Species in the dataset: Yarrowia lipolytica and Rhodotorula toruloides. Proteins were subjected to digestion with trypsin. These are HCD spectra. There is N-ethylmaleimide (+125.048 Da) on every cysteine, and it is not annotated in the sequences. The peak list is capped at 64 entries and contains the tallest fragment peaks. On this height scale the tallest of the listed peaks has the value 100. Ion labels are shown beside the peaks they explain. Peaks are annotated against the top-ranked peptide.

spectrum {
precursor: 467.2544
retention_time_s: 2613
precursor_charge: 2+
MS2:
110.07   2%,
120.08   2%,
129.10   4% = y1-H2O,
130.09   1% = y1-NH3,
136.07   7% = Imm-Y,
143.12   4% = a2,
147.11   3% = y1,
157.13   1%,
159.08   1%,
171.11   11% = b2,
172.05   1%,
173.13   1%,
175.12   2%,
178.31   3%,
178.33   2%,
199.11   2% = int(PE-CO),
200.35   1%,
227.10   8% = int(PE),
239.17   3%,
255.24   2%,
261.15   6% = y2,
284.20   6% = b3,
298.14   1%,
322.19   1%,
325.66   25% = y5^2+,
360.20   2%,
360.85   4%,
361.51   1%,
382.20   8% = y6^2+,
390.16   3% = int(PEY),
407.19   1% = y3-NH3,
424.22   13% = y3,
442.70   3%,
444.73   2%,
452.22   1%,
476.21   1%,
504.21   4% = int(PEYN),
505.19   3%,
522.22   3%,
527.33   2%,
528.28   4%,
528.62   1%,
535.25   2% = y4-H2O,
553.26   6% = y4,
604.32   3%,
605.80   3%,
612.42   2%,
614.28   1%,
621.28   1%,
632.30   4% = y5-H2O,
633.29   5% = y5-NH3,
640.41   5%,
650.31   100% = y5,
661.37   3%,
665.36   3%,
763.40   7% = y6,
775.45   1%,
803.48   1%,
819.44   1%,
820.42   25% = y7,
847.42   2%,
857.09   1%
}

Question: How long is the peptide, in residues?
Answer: Residues: 8.

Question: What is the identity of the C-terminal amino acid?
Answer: Residue: lysine (K).

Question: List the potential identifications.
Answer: LGLPEYNK
Match confidence: confident, 99%

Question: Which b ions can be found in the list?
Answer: b2 and b3.

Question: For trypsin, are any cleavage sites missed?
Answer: There are none.